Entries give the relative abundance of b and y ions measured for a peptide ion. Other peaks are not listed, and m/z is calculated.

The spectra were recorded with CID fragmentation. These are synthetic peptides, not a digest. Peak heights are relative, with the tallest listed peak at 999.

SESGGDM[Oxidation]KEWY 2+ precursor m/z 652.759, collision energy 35
mass=217.082;height=50 <b2>
mass=304.114;height=30 <b3>
mass=368.160;height=130 <y2>
mass=444.184;height=20 <y6^2>
mass=469.182;height=60 <b9^2>
mass=472.695;height=60 <y7^2>
mass=497.203;height=20 <y3>
mass=501.205;height=20 <y8^2>
mass=533.184;height=40 <b6>
mass=544.721;height=250 <y9^2>
mass=562.222;height=999 <b10^2>
mass=609.243;height=20 <y10^2>
mass=625.298;height=100 <y4>
mass=680.219;height=30 <b7>
mass=772.333;height=40 <y5>
mass=808.314;height=40 <b8>
mass=887.360;height=20 <y6>
mass=937.357;height=330 <b9>
mass=944.382;height=40 <y7>
mass=1001.403;height=60 <y8>
mass=1088.435;height=120 <y9>
mass=1123.436;height=230 <b10>

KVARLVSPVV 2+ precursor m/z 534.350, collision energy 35
mass=228.171;height=10 <b2>
mass=314.207;height=80 <y3>
mass=401.239;height=100 <y4>
mass=426.277;height=130 <b8^2>
mass=455.309;height=20 <b4>
mass=470.303;height=80 <y9^2>
mass=475.811;height=999 <b9^2>
mass=500.308;height=20 <y5>
mass=667.461;height=170 <b6>
mass=754.493;height=110 <b7>
mass=769.493;height=20 <y7>
mass=840.530;height=70 <y8>
mass=939.599;height=80 <y9>
mass=950.615;height=20 <b9>

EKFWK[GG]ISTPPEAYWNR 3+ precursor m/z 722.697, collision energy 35
mass=405.213;height=10 <b3>
mass=468.222;height=40 <y7^2>
mass=475.241;height=20 <y3>
mass=517.277;height=999 <b7^2>
mass=567.801;height=100 <b8^2>
mass=591.293;height=30 <b4>
mass=616.327;height=30 <b9^2>
mass=638.305;height=30 <y4>
mass=667.330;height=20 <y11^2>
mass=709.342;height=30 <y5>
mass=764.893;height=10 <b12^2>
mass=788.399;height=10 <y12^2>
mass=833.430;height=20 <b5>
mass=838.384;height=20 <y6>
mass=846.425;height=20 <b13^2>
mass=881.439;height=20 <y13^2>
mass=935.437;height=100 <y7>
mass=946.515;height=30 <b6>
mass=954.973;height=40 <y14^2>
mass=1032.490;height=170 <y8>
mass=1033.547;height=120 <b7>
mass=1133.537;height=20 <y9>
mass=1134.594;height=170 <b8>
mass=1220.569;height=10 <y10>

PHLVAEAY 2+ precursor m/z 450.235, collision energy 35
mass=182.081;height=619 <y1>
mass=235.119;height=90 <b2>
mass=253.118;height=460 <y2>
mass=324.179;height=20 <b6^2>
mass=348.203;height=70 <b3>
mass=359.698;height=200 <b7^2>
mass=382.161;height=60 <y3>
mass=518.309;height=140 <b5>
mass=552.266;height=60 <y5>
mass=647.351;height=549 <b6>
mass=718.388;height=999 <b7>

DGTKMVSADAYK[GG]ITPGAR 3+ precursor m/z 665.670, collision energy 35
mass=246.156;height=10 <y2>
mass=274.103;height=10 <b3>
mass=303.178;height=30 <y3>
mass=360.173;height=20 <b7^2>
mass=400.230;height=699 <y4>
mass=402.198;height=20 <b4>
mass=428.754;height=290 <y7^2>
mass=453.205;height=30 <b9^2>
mass=488.724;height=40 <b10^2>
mass=501.278;height=849 <y5>
mass=510.285;height=220 <y8^2>
mass=533.239;height=50 <b5>
mass=545.804;height=230 <y9^2>
mass=570.255;height=40 <b11^2>
mass=603.317;height=60 <y10^2>
mass=614.362;height=999 <y6>
mass=632.307;height=250 <b6>
mass=638.836;height=70 <y11^2>
mass=682.352;height=130 <y12^2>
mass=691.324;height=210 <b12^2>
mass=719.339;height=90 <b7>
mass=731.886;height=40 <y13^2>
mass=747.867;height=160 <b13^2>
mass=790.376;height=160 <b8>
mass=797.406;height=80 <y14^2>
mass=798.390;height=220 <b14^2>
mass=846.917;height=70 <b15^2>
mass=856.500;height=190 <y7>
mass=861.454;height=60 <y15^2>
mass=875.427;height=40 <b16^2>
mass=905.403;height=280 <b9>
mass=910.946;height=90 <b17^2>
mass=911.978;height=30 <y16^2>
mass=940.488;height=20 <y17^2>
mass=976.440;height=230 <b10>
mass=1019.563;height=50 <y8>
mass=1139.504;height=250 <b11>

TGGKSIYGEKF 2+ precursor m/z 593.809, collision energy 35
mass=294.181;height=150 <y2>
mass=344.193;height=60 <b4>
mass=378.700;height=20 <y6^2>
mass=422.216;height=30 <y7^2>
mass=423.224;height=80 <y3>
mass=431.225;height=20 <b5>
mass=447.222;height=80 <b9^2>
mass=480.245;height=170 <y4>
mass=486.263;height=40 <y8^2>
mass=511.269;height=360 <b10^2>
mass=514.774;height=220 <y9^2>
mass=543.285;height=140 <y10^2>
mass=544.309;height=230 <b6>
mass=643.309;height=160 <y5>
mass=707.372;height=280 <b7>
mass=756.393;height=70 <y6>
mass=764.394;height=130 <b8>
mass=843.425;height=300 <y7>
mass=893.436;height=999 <b9>
mass=1021.531;height=70 <b10>
mass=1028.541;height=30 <y9>

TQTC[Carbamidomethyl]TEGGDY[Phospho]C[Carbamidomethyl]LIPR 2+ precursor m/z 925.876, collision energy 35
mass=272.172;height=400 <y2>
mass=331.161;height=40 <b3>
mass=385.256;height=170 <y3>
mass=491.192;height=20 <b4>
mass=498.340;height=40 <y4>
mass=508.717;height=10 <y7^2>
mass=537.228;height=10 <y8^2>
mass=592.240;height=40 <b5>
mass=630.260;height=10 <y10^2>
mass=658.370;height=120 <y5>
mass=680.784;height=40 <y11^2>
mass=721.282;height=160 <b6>
mass=760.799;height=160 <y12^2>
mass=778.304;height=60 <b7>
mass=811.323;height=569 <y13^2>
mass=835.325;height=40 <b8>
mass=875.352;height=70 <y14^2>
mass=901.400;height=190 <y6>
mass=950.352;height=60 <b9>
mass=1016.427;height=110 <y7>
mass=1073.449;height=240 <y8>
mass=1130.470;height=839 <y9>
mass=1193.382;height=70 <b10>
mass=1259.513;height=150 <y10>
mass=1353.412;height=30 <b11>
mass=1360.560;height=290 <y11>
mass=1466.496;height=130 <b12>
mass=1520.591;height=80 <y12>
mass=1579.580;height=999 <b13>
mass=1621.639;height=150 <y13>
mass=1676.633;height=20 <b14>

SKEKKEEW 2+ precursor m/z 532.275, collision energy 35
mass=205.097;height=470 <y1>
mass=216.134;height=529 <b2>
mass=345.177;height=411 <b3>
mass=430.230;height=646 <b7^2>
mass=473.272;height=294 <b4>
mass=488.759;height=411 <y7^2>
mass=591.277;height=294 <y4>
mass=601.367;height=353 <b5>
mass=719.372;height=940 <y5>
mass=730.409;height=118 <b6>
mass=848.415;height=999 <y6>
mass=859.452;height=588 <b7>

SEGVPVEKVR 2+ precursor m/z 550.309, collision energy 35
mass=175.119;height=20 <y1>
mass=217.082;height=90 <b2>
mass=274.103;height=180 <b3>
mass=364.227;height=190 <y6^2>
mass=373.172;height=100 <b4>
mass=402.282;height=30 <y3>
mass=413.761;height=10 <y7^2>
mass=442.272;height=140 <y8^2>
mass=506.793;height=20 <y9^2>
mass=531.325;height=40 <y4>
mass=630.393;height=20 <y5>
mass=727.446;height=999 <y6>
mass=883.536;height=50 <y8>
mass=925.499;height=20 <b9>

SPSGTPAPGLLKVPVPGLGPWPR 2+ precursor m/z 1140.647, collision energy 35
mass=527.246;height=10 <b6>
mass=555.304;height=10 <y4>
mass=612.325;height=50 <y5>
mass=725.409;height=20 <y6>
mass=749.935;height=20 <b16^2>
mass=842.009;height=100 <y16^2>
mass=863.499;height=30 <b19^2>
mass=865.441;height=40 <b10>
mass=877.527;height=40 <y17^2>
mass=879.484;height=260 <y8>
mass=912.025;height=30 <b20^2>
mass=926.054;height=300 <y18^2>
mass=976.578;height=50 <y19^2>
mass=978.525;height=60 <b11>
mass=1005.088;height=150 <y20^2>
mass=1048.604;height=180 <y21^2>
mass=1053.591;height=30 <b22^2>
mass=1075.605;height=999 <y10>
mass=1097.131;height=70 <y22^2>
mass=1106.620;height=60 <b12>
mass=1174.673;height=300 <y11>
mass=1205.689;height=250 <b13>
mass=1302.768;height=170 <y12>
mass=1401.810;height=130 <b15>
mass=1415.852;height=190 <y13>
mass=1528.936;height=20 <y14>
mass=1555.884;height=20 <b17>
mass=1585.958;height=30 <y15>
mass=1668.968;height=30 <b18>
mass=1683.010;height=350 <y16>
mass=1725.990;height=20 <b19>
mass=1754.048;height=30 <y17>
mass=1851.100;height=100 <y18>